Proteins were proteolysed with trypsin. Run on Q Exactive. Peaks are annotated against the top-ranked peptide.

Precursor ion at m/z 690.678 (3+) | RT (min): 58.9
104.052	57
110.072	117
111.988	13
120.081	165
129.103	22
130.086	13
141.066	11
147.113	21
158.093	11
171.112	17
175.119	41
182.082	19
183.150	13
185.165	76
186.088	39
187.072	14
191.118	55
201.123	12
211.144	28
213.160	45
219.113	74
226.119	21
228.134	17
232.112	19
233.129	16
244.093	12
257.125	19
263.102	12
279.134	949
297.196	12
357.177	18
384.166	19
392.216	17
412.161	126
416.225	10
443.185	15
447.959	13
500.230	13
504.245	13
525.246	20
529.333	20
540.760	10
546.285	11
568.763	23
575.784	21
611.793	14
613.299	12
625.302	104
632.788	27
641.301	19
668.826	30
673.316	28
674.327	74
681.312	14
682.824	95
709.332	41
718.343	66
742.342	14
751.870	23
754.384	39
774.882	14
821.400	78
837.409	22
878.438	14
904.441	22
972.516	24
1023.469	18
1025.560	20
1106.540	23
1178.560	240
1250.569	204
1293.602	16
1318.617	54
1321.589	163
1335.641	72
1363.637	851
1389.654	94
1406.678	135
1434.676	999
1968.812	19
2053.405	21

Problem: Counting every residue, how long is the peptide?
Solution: 19 amino acid residues.

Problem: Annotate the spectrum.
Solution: 182.082: y1 +Y, 279.134: y2 +P, 392.216: y3 +L, 171.112: b2 +IG, 228.134: b3 +G, 357.177: b4 +E, 504.245: b5 +F, 641.301: b6 +H, 754.384: b7 +L, 1178.560: b11, 625.302: b12²⁺ +A, 1363.637: b13 +N, 1434.676: b14 +A, 774.882: y14-H2O²⁺, 673.316: b13-H2O²⁺, 709.332: b14-NH3²⁺, 1335.641: a13, 1406.678: a14, 158.093: internal-AN-CO, 183.150: internal-LP-CO, 186.088: internal-AN, 187.072: internal-GE, 211.144: internal-LP, 244.093: internal-GGE, 257.125: internal-ANA, 104.052: imm. M, 110.072: imm. H, 120.081: imm. F

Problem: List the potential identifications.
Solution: IGGEFHLTHGEANAIMLPY
Reliability: 99%

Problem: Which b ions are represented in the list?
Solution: b2, b3, b4, b5, b6, b7, b11, b12, b13 and b14.

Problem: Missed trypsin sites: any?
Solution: The peptide contains none.

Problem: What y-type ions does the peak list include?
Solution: y1, y2 and y3.

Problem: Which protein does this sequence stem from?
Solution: Alcohol dehydrogenase iron-type/glycerol dehydrogenase GldA domain-containing protein (HMPREF9195_01532, A0AA87TG55, Treponema medium), residues 268 to 286 (shared; other genes: 1).